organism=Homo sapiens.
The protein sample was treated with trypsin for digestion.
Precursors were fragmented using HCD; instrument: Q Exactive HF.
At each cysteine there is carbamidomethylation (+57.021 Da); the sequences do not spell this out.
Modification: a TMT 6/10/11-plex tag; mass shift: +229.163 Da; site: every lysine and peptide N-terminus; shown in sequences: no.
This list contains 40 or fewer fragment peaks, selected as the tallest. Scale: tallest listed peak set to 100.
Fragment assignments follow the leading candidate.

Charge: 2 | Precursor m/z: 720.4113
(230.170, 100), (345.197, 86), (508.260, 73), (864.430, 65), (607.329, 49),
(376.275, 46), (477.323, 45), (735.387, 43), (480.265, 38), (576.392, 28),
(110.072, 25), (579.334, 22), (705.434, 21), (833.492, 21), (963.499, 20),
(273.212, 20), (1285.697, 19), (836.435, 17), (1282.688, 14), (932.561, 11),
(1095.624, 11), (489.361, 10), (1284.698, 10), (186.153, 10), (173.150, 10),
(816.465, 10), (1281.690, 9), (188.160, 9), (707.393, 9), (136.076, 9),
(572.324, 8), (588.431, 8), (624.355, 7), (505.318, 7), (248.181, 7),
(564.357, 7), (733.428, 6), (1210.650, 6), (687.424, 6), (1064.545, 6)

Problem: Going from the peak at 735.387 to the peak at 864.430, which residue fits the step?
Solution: Gap of 129.043 observed, consistent with residue mass 129.043 for glutamate (E).

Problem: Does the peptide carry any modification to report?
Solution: Nope.

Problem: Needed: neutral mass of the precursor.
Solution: The m/z less the proton mass (1.00728), all multiplied by 2, is 1438.808 Da.

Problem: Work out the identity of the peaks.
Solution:
y1 +K 376.275
y2 +T 477.323
y3 +V 576.392
y4 +E 705.434
y5 +Q 833.492
y6 +V 932.561
y7 +Y 1095.624
b1 +D 345.197
b2 +Y 508.260
b3 +V 607.329
b4 +Q 735.387
b5 +E 864.430
b6 +V 963.499
b7 +T 1064.545
y4-H2O 687.424
y5-NH3 816.465
a2 480.265
a3 579.334
a4 707.393
a5 836.435
Y immonium 136.076
whole tag 230.170

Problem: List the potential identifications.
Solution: DYVQEVTK [0.99]

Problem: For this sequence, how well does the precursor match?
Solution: The error is +0.5 ppm, given a calculated m/z of 720.4109.

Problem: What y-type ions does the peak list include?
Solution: y1, y2, y3, y4, y5, y6 and y7.